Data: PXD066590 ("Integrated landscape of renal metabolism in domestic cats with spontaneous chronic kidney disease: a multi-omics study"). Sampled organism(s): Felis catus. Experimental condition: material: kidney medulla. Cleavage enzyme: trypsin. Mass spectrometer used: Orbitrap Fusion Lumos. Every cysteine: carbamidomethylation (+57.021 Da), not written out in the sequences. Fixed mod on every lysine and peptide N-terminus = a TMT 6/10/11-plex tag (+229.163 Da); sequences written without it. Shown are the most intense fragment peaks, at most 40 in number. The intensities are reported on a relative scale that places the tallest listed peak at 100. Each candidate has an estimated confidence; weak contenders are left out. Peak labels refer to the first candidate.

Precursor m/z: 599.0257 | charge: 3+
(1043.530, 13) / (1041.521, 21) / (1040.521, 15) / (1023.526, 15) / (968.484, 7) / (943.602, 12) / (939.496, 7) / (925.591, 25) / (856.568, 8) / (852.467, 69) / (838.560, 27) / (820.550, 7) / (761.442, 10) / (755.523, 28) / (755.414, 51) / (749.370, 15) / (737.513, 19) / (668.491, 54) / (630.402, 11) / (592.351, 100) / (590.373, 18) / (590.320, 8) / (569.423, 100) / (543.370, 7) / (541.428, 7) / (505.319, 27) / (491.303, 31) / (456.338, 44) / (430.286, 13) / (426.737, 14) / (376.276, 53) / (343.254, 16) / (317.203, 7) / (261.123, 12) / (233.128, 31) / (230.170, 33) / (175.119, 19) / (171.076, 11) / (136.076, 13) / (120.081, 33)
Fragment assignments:
376.276	y1 +K
505.319	y2 +E
592.351	y3 +S
755.414	y4 +Y
852.467	y5 +P
426.737	y5^2
939.496	y6 +S
343.254	b1 +L
456.338	b2 +L
569.423	b3 +I
668.491	b4 +V
755.523	b5 +S
856.568	b6 +T
943.602	b7 +S
1023.526	y7-17
737.513	b5-18
838.560	b6-18
925.591	b7-18
541.428	a3
233.128	internal PY-28
261.123	internal PY
136.076	immonium Y
230.170	whole tag
Best match: LLIVSTSPYSEK (99%)
Elemental formula: C77[13C]8H141N15[15N]2O24
Calculated mass: 1794.0544 Da
Precursor mass error: +0.5 ppm
Share of listed intensity explained: 76%
Neutral mass: 1794.055 Da